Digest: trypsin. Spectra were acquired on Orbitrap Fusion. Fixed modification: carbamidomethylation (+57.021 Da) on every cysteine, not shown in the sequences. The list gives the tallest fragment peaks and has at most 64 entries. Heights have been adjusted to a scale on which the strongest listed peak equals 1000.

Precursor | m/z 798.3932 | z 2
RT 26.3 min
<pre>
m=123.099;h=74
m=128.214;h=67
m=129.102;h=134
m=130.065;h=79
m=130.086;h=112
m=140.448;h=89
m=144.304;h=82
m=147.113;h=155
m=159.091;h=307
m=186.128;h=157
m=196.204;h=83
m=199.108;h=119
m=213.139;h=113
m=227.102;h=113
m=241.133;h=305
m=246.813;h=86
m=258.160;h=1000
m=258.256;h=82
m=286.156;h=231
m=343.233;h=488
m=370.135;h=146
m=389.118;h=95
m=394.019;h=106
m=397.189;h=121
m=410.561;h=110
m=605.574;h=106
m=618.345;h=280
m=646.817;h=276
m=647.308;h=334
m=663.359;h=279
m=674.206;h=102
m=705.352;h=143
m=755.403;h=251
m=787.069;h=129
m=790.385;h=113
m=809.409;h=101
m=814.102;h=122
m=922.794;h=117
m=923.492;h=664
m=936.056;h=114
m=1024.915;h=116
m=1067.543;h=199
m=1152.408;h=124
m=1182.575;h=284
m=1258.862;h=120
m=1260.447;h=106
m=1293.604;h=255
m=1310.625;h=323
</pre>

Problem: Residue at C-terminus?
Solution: Lysine, symbol K.

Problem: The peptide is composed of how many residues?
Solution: It has 15 residues.

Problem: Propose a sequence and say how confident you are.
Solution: WVQDGSPAHSSTPVK
Confidence in the match: very high, 99%

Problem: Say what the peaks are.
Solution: 258.160 is a2; 923.492 is y9; 343.233 is y3; 647.308 is y13-NH3^2; 1310.625 is y13; 159.091 is Imm-W; 1182.575 is y12; 618.345 is y6; 646.817 is y13-H2O^2; 1293.604 is y13-NH3; 755.403 is y7; 286.156 is b2; 1067.543 is y11; 147.113 is y1; 705.352 is y14^2; 129.102 is y1-H2O; 397.189 is b3-NH3; 199.108 is TP internal; 130.086 is y1-NH3; 809.409 is y8-NH3

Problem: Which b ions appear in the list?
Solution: b2.

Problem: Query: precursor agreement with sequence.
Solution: Calculated m/z: 798.3943; error: -1.3 ppm.

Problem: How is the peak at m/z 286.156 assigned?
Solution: The annotation at m/z 286.156 is b2, which stands for the first 2 residues (WV), charge 1+.